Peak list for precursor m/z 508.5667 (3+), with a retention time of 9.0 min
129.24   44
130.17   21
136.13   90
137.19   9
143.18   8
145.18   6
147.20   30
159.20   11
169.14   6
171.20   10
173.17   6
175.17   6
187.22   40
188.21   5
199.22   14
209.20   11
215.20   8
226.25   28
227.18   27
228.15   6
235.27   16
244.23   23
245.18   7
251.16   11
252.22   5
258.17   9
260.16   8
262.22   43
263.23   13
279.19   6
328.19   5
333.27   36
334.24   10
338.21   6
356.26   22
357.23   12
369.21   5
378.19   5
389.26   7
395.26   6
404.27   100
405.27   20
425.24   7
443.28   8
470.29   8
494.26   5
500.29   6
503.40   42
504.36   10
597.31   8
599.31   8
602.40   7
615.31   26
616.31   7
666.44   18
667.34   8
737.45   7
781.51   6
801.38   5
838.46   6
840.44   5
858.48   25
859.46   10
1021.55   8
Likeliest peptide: DKPEESGDYVAADK
Confidence: 99%
Modifications: none | Chemical formula: C64H98N16O27 | Bonds covered: 12 of 13 | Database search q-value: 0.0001 | Source protein: Signal recognition particle receptor subunit alpha homolog (411542, A0A7M7R8D5) | Residues whose order the peaks leave open: D1-K2
Marked peaks: 147.20 [y1], 262.22 [y2], 333.27 [y3], 404.27 [y4], 503.40 [y5], 666.44 [y6], 781.51 [y7], 838.46 [y8], 244.23 [b2], 171.20 [b3++], 470.29 [b4], 599.31 [b5], 858.48 [b8], 1021.55 [b9], 129.24 [y1-H2O], 226.25 [b2-H2O], 840.44 [b8-H2O], 136.13 [imm. Y], 405.27 [y4 iso1], 504.36 [y5 iso1], 667.34 [y6 iso1], 859.46 [b8 iso1]

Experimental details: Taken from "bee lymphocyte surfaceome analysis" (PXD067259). Source organism: Apis mellifera. The proteins had been digested by trypsin. Spectra from Orbitrap Exploris 240, fragmentation method HCD. Fragment m/z values are accurate only to about 0.5.